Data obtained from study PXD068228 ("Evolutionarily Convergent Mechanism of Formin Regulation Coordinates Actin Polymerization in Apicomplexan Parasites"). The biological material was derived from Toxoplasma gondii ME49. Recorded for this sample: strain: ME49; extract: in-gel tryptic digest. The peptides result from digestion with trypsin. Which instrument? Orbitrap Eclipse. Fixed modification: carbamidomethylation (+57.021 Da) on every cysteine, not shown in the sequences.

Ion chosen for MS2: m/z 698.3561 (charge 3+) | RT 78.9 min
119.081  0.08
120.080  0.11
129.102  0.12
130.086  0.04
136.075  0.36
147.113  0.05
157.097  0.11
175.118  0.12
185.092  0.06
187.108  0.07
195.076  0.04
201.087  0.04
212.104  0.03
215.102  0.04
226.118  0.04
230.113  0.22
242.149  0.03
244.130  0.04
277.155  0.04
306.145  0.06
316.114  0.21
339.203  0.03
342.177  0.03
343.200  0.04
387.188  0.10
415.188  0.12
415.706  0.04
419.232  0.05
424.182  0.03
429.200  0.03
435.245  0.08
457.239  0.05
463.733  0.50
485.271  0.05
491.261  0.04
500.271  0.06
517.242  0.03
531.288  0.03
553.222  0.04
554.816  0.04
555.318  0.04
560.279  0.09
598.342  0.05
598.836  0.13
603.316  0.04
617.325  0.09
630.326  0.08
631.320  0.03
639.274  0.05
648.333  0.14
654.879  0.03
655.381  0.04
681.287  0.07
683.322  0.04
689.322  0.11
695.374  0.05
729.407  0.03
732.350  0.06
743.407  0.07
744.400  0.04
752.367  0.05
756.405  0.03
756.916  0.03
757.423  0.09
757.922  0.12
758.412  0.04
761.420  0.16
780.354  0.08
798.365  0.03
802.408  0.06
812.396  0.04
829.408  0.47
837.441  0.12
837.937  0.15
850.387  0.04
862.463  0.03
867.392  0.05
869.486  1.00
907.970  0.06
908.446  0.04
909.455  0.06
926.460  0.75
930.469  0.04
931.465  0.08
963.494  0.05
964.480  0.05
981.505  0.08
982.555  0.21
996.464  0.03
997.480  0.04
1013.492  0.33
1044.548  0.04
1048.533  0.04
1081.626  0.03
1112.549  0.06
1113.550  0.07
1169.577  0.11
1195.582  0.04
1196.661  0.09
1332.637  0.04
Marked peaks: 147.113 (y1 +K), 617.325 (y5), 732.350 (y6 +D), 829.408 (y7 +P), 926.460 (y8 +P), 463.733 (y8^2+), 1013.492 (y9 +S), 1112.549 (y10 +V), 1169.577 (y11 +G), 1332.637 (y12 +Y), 230.113 (b2 +TQ), 343.200 (b3 +I), 485.271 (b5 +AA), 648.333 (b6 +Y), 761.420 (b7 +L), 981.505 (b9 +YG), 129.102 (y1-H2O), 130.086 (y1-NH3), 908.446 (y8-H2O), 996.464 (y9-NH3), 212.104 (b2-H2O), 630.326 (b6-H2O), 743.407 (b7-H2O), 744.400 (b7-NH3), 963.494 (b9-H2O), 964.480 (b9-NH3), 157.097 (internal GV), 185.092 (internal SP), 187.108 (internal VS), 226.118 (internal GVS-H2O), 242.149 (internal QI), 244.130 (internal GVS), 277.155 (internal YL), 306.145 (internal AAY), 419.232 (internal IAAY), 424.182 (internal PPDN), 553.222 (internal PPDNE), 681.287 (internal PPDNEQ), 136.075 (imm(Y)), 1113.550 (y10 13C)
Possible peptides:
- TQIAAYLYGVSPPDNEQVK [very high]
Mods: none; Theoretical neutral mass: 2092.0477 Da; Matched intensity: 50%; From protein: Pre-mRNA processing splicing factor PRP8 (PRP8, A0A125YYU2); Organism: Toxoplasma gondii; Observed mass: 2092.046 Da; Residues whose order the peaks leave open: T1-Q2, N15-V18
Apparently also in the isolation window: VNQYPSCSLLQLEGVNDR/3 at m/z 698.01, with 175.118 (y1), 342.177 (b3), 560.279 (y5), 689.322 (b6), 802.408 (y7), 930.469 (y8)